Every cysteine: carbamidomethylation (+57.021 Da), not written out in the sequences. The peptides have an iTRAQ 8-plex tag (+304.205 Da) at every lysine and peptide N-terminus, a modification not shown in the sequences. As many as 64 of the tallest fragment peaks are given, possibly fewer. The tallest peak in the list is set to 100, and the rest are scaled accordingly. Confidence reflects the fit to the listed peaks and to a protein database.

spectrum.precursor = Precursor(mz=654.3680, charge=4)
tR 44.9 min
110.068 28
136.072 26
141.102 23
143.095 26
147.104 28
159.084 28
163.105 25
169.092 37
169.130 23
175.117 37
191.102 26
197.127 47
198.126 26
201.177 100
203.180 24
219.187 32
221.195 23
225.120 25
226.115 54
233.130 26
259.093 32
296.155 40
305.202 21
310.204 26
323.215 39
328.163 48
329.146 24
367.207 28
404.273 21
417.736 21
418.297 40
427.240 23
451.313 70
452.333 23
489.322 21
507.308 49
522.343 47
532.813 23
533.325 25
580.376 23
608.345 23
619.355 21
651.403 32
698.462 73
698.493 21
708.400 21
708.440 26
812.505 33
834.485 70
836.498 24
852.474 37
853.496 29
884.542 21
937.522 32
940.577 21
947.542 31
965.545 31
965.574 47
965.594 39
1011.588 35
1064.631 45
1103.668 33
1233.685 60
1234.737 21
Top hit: TTPFTLVVAFPAGATQGEAK (0.90)
Modifications: only the fixed ones; Molecular formula: C106[13C]14H192N28[15N]2O34; Explained intensity: 21%; Protein's organism: Arachis hypogaea; Measured neutral mass: 2613.443 Da; Order taken from the database: T1-T2, P3-T5, V8-A9, P11-A14, T15-G17, E18-A19
Interpreted peaks: y1 +K at 451.313 | y3 +EA at 651.403 | y6 +TQG at 937.522 | y10 at 1233.685 | b2 +TT at 507.308 | b5 +PFT at 852.474 | b6 +L at 965.574 | b7 +V at 1064.631 | b9 +VA at 1234.737 | y10-18^2 at 608.345 | b6-18 at 947.542

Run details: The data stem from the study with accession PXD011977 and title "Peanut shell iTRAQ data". Source organism: Arachis hypogaea. Recorded for this sample: run type: fraction series; material: shell; extract: high-pH reversed-phase peptide fraction; itraq channels: mixed treatment conditions. Proteins were proteolysed with trypsin. The instrument used was TripleTOF 5600.